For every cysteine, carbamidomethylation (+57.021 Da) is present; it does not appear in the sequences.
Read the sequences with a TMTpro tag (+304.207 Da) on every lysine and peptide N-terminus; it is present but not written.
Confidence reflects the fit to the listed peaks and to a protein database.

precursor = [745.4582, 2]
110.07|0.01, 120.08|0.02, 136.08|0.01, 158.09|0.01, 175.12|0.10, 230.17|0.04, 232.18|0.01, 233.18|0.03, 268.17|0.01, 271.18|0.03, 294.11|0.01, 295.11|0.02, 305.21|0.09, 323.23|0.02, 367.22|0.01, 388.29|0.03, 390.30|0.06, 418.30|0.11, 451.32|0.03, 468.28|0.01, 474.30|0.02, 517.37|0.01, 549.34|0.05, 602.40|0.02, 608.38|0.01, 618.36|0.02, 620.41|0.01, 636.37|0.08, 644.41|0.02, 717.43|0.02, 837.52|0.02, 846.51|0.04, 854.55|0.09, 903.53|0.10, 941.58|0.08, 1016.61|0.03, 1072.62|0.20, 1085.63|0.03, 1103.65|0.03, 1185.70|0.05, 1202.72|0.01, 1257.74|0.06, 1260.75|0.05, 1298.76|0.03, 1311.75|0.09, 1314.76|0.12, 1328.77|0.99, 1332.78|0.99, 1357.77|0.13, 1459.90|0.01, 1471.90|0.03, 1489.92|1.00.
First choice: IMSPLGISVLR
Assignment confidence: confident, 99%
Modifications: only the fixed ones | Elemental formula: C61[13C]7H121N15[15N]2O17S | Theoretical neutral mass: 1488.9023 Da | Precursor error: -0.3 ppm | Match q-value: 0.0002 | Organism: Rattus norvegicus | Precursor neutral mass: 1488.902 Da
Annotation:
y1-NH3: 158.09
y1: 175.12
int. PLG: 268.17
y2-NH3: 271.18
intact tag: 305.21
a1: 390.30
b1: 418.30
int. PLGIS: 468.28
y4: 474.30
b2: 549.34
a3: 608.38
b3-H2O: 618.36
b3: 636.37
y6: 644.41
y8-NH3: 837.52
b5: 846.51
y8: 854.55
b6: 903.53
y9: 941.58
b7: 1016.61
y10: 1072.62
b8-H2O: 1085.63
b8: 1103.65
b9: 1202.72
p: 1489.92

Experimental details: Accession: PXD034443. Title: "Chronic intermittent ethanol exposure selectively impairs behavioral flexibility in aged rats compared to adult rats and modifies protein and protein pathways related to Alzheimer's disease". The sample was taken from Rattus norvegicus. The sample: material: hippocampus; time: aged (70 weeks old at start); tmt mix: ethanol gavage and water gavage rats; fraction: 1. The sample was digested using trypsin. Spectra were acquired on Q Exactive HF.